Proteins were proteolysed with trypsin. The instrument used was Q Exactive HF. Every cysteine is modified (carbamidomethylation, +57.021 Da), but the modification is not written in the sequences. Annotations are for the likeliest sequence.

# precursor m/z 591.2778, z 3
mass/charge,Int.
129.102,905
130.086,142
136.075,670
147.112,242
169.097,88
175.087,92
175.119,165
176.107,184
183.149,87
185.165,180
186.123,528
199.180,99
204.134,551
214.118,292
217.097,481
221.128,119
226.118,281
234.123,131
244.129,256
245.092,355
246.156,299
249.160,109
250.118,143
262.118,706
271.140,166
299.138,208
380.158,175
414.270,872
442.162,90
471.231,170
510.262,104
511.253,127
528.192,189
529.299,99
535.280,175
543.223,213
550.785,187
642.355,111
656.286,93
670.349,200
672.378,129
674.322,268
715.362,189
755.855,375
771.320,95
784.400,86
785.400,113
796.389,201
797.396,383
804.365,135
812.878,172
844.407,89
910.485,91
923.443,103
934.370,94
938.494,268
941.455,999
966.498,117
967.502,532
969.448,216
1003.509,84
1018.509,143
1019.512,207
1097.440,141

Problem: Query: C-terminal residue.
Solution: K, that is, lysine.

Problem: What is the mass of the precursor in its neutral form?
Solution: A neutral mass of 1770.812 Da follows from (m/z − 1.00728) × 3.

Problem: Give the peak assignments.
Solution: y(1) +K 147.112 | y(2) +G 204.134 | y(4) +PI 414.270 | y(5) +D 529.299 | y(7) +GE 715.362 | y(8) +E 844.407 | y(9) +P 941.455 | y(9)^2 471.231 | y(10)^2 +K 535.280 | y(12)^2 +YD 674.322 | y(13)^2 +Y 755.855 | y(14)^2 +N 812.878 | b(2) +FN 262.118 | y(1)-H2O 129.102 | y(1)-NH3 130.086 | y(2)-H2O 186.123 | y(9)-H2O 923.443 | b(2)-NH3 245.092 | a(2) 234.123 | int DK 244.129 | int YYD 442.162 | int PEGED 528.192 | imm. Y 136.075

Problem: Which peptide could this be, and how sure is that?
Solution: FNYYDKPEGEDPIGK 99%

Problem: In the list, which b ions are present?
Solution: b2.

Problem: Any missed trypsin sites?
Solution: None.

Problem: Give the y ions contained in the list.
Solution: y1, y2, y4, y5, y7, y8, y9, y10, y12, y13 and y14.